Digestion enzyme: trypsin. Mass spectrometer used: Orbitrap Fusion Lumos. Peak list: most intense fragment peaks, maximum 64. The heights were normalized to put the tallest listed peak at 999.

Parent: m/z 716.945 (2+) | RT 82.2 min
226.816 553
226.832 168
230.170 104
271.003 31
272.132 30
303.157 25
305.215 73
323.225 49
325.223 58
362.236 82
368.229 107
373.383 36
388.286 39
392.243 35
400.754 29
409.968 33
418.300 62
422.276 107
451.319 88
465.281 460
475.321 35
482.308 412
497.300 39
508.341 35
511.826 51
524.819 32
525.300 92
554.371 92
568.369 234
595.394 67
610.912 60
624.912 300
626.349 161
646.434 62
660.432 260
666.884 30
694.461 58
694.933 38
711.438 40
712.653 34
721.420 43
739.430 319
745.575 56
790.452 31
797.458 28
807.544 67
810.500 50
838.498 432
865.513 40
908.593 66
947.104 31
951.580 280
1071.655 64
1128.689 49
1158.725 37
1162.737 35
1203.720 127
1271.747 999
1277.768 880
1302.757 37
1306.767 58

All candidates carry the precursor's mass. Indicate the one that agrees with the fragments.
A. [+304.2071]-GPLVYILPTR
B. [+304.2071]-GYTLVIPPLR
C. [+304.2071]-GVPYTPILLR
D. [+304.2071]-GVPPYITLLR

B, [+304.2071]-GYTLVIPPLR. For the b and y ions, the match counts are 2 for A, 12 for B, 3 for C and 2 for D.

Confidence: 99%
Annotation: 465.28 (y4-NH3); 838.50 (b5); 482.31 (y4); 739.43 (b4); 951.58 (b6); 626.35 (b3); 368.23 (y3-NH3); 525.30 (b2); 362.24 (b1); 305.22 (intact tag); 595.39 (y5); 807.54 (y7); 908.59 (y8); 1071.66 (y9); 694.46 (y6); 810.50 (a5); 721.42 (b4-H2O); 711.44 (a4); 497.30 (a2)